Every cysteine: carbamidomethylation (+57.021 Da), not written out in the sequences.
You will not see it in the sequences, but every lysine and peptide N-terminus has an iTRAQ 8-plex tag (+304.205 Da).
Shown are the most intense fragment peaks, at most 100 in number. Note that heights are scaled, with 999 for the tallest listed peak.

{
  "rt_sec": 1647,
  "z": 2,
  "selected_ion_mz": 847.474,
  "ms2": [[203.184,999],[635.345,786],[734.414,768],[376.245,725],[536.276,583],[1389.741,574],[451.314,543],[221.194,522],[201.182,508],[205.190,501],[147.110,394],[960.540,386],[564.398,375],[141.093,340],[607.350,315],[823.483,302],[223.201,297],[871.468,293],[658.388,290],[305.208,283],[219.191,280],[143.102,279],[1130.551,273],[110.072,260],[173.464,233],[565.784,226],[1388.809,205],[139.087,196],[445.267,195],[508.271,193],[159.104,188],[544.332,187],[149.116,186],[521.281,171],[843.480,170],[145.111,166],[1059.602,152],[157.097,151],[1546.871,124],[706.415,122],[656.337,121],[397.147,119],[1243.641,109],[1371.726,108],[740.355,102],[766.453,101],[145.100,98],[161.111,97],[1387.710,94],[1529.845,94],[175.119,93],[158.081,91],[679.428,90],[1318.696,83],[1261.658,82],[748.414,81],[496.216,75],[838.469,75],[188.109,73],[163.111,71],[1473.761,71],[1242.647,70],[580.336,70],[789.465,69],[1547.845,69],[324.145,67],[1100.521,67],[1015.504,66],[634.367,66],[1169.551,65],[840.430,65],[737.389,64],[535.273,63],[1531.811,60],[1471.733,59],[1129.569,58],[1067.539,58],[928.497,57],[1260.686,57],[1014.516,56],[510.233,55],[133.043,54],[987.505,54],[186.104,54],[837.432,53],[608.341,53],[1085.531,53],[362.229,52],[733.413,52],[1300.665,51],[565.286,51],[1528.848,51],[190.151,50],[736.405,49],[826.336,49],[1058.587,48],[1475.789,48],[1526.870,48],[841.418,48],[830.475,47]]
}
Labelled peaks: [(451.314, "y1+ +K"), (564.398, "y2+ +L"), (679.428, "y3+ +D"), (766.453, "y4+ +S"), (823.483, "y5+ +G"), (960.540, "y6+ +H"), (1059.602, "y7+ +V"), (1318.696, "y9+ +CV"), (376.245, "b1+ +A"), (536.276, "b2+ +C"), (635.345, "b3+ +V"), (734.414, "b4+ +V"), (871.468, "b5+ +H"), (928.497, "b6+ +G"), (1015.504, "b7+ +S"), (508.271, "b7++"), (1130.551, "b8+ +D"), (565.784, "b8++"), (1243.641, "b9+ +L"), (1300.665, "y9-H2O+"), (607.350, "a3+"), (706.415, "a4+"), (843.480, "a5+"), (838.469, "precursor-H2O++"), (397.147, "HGSD internal"), (110.072, "imm H"), (133.043, "imm C(cam)")]
Interpretation: ACVVHGSDLK
How sure: 99%
Monoisotopic mass: 1692.9442 Da; Bond coverage: 9 of 9; Neutral mass: 1692.933 Da

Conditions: Sampled organism(s): Sus scrofa domesticus. Weaned piglets were fed a control diet (1.31% lysine), a lysine-deficient diet (0.83%), or a lysine-deficient diet followed by rescue with the control level, to test whether satellite cells and the mTORC1 pathway mediate lysine-driven muscle growth. Longissimus dorsi muscle from day 28 was analysed by 8-plex iTRAQ proteomics, with the three diet groups multiplexed in each run. Conditions of this sample: run type: fraction series; strain: Duroc x Landrace x Large White crossbred; material: longissimus dorsi skeletal muscle; multiplexed diets: control (1.31% lysine), lysine deficiency (0.83% lysine), lysine rescue, pooled reference; fraction: 12. Digestion was done with trypsin. Data were collected with HCD fragmentation on Orbitrap Fusion.